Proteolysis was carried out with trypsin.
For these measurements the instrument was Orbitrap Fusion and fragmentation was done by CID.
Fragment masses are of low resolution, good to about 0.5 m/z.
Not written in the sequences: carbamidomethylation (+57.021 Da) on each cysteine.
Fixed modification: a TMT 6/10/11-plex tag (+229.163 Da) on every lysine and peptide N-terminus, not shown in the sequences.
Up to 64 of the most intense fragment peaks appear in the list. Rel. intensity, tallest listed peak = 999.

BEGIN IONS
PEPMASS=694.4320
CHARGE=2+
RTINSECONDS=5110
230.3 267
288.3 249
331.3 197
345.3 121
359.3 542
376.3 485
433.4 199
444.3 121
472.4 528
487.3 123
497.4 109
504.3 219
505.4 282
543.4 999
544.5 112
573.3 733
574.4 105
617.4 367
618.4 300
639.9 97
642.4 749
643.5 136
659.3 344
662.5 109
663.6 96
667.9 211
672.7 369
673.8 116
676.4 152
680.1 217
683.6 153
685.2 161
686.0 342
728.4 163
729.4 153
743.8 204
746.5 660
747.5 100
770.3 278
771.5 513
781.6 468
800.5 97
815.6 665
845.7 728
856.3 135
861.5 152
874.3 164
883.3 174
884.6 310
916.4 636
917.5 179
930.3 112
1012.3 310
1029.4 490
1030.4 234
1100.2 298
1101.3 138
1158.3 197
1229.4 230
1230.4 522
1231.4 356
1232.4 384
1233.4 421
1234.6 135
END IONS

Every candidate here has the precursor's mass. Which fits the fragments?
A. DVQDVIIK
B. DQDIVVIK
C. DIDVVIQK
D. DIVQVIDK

C

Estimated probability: 0.99
Ion assignments: b3 573.3, y5 815.6, b5 771.5, y1 376.3, y3 617.4, b6 884.6, y2 504.3, y2-NH3 487.3, b1 345.3, b3 isotope 574.4